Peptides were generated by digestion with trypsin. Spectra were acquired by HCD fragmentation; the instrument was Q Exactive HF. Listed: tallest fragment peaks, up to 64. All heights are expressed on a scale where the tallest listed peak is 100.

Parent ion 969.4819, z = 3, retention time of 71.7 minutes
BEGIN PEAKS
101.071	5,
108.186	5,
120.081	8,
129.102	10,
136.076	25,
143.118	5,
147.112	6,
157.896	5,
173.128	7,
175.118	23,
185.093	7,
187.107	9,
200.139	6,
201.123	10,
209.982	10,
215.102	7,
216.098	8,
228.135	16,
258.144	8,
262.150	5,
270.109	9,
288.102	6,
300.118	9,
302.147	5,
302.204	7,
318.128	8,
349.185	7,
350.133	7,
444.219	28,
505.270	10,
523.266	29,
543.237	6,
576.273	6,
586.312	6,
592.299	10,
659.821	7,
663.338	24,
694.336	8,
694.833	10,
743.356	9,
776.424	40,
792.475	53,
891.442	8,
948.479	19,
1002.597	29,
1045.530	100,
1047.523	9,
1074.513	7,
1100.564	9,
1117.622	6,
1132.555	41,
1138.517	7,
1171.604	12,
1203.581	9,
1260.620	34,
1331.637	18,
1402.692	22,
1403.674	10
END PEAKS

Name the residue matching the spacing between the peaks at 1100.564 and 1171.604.
Gap 71.040: alanine (A), residue mass 71.037.

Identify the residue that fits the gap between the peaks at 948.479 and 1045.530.
The spacing of 97.051 matches proline (P), whose residue mass is 97.053.

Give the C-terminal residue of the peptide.
Arginine, written R.

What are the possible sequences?
1. VDVDTGRPLFAM[+15.9949]SVAAGASPGDLASGVSSR, probability 0.99

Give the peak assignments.
1045.530 (y11), 1132.555 (y12), 776.424 (y8), 1260.620 (y14), 523.266 (y11^2), 663.338 (y7), 175.118 (y1), 1402.692 (y16), 948.479 (y10), 1331.637 (y15), 1171.604 (b11), 592.299 (y6), 694.833 (b13-NH3^2), 505.270 (y5), 743.356 (b7), 1100.564 (b10), 187.107 (a2), 270.109 (internal-PGD), 1203.581 (y13), 120.081 (imm. F), 694.336 (b13-H2O^2), 258.144 (internal-SVA), 216.098 (internal-GAS), 891.442 (y9), 215.102 (b2), 349.185 (y3), 659.821 (b12^2), 185.093 (internal-SP), 586.312 (b11^2), 262.150 (y2)